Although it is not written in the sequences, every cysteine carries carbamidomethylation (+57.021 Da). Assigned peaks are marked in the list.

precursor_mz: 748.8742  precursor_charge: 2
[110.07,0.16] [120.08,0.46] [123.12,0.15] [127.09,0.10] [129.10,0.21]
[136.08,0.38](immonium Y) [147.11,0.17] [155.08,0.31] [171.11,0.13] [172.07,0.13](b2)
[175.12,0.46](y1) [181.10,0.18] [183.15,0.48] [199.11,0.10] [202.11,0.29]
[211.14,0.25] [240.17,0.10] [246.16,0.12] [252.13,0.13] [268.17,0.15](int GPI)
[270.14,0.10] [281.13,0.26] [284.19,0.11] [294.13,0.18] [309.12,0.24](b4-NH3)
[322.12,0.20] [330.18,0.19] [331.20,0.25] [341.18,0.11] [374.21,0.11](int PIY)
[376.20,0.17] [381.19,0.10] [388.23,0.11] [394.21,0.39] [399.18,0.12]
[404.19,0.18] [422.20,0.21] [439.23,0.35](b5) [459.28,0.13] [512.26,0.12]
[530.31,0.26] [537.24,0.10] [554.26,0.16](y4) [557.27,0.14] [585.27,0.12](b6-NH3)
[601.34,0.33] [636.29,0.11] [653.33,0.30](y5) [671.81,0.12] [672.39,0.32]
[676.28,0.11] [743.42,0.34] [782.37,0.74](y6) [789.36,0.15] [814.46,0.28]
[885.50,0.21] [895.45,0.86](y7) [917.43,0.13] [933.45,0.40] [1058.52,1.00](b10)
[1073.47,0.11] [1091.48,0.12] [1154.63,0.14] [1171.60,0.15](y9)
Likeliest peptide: GNGPIYIEVDTYR
Certainty: 0.99
Also possible: nothing close
Formula: C67H101N17O22
Error: +2.1 ppm
Matched intensity: 35%
Cleavages seen: 9 of 12
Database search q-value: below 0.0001
From protein: pyruvate dehydrogenase (acetyl-transferring) (Pyruvate, D7FIP4)
Species: Ectocarpus siliculosus

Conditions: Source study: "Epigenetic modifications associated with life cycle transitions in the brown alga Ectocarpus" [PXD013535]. Sample origin: Ectocarpus siliculosus. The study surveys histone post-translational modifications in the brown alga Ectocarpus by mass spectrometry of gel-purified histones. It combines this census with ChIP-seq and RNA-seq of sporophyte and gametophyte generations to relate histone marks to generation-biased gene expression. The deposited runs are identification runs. Sample details: strain: Ec32; material: histones from isolated nuclei; extract: acid-extracted histones, SDS-PAGE gel band, protease digest. Proteins were subjected to digestion with trypsin. Instrument: Q Exactive HF-X (fragmentation by HCD).